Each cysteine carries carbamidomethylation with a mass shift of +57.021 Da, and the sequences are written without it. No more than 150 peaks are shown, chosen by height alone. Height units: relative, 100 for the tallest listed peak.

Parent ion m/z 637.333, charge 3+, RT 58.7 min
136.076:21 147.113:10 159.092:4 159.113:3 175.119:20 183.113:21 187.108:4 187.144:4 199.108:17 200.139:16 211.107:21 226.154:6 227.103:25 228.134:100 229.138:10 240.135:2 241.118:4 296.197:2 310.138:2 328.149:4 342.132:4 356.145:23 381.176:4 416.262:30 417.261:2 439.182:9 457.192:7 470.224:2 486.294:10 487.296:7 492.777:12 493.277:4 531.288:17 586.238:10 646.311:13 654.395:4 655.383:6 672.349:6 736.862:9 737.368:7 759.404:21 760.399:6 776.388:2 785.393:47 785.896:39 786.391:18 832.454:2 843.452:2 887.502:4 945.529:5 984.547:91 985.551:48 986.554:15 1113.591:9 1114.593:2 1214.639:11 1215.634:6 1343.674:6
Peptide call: LNIPEETEPKLDDAAVR - confident, 99%
Modifications: none
Bonds covered: 13 of 16
Precursor neutral mass: 1908.977 Da
Order not fixed by the main ion series: L1-N2, A14-V16
Identified fragments:
175.119 → y1
199.108 → internal PE-CO
200.139 → a2
211.107 → b2-NH3
226.154 → internal PK
227.103 → internal PE
228.134 → b2
229.138 → b2 M+1
310.138 → internal TEP-H2O
328.149 → internal TEP
356.145 → internal PEE
416.262 → y4
417.261 → y4 M+1
457.192 → internal PEET
492.777 → y9²⁺
493.277 → y9²⁺ M+1
531.288 → y5
586.238 → internal PEETE
646.311 → y6
672.349 → y12²⁺
736.862 → y13²⁺
737.368 → y13²⁺ M+1
759.404 → y7
776.388 → y14-H2O²⁺
785.393 → y14²⁺
785.896 → y14²⁺ M+1
786.391 → y14²⁺ M+2
887.502 → y8
984.547 → y9
985.551 → y9 M+1
986.554 → y9 M+2
1113.591 → y10
1114.593 → y10 M+1
1214.639 → y11
1215.634 → y11 M+1
1343.674 → y12

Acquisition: The sample originates from Arabidopsis thaliana. The sample: strain: Col-0; material: roots; treatment: naphthyl acetic acid; dose: 5 µM; time: 3 days after treatment (17 days growth); medium: 0.3x Murashige and Skoog, 1% sucrose, liquid; extract: anti-GFP co-immunoprecipitation of crosslinked microsomes. Peptides were generated by digestion with trypsin. Instrument = Q Exactive.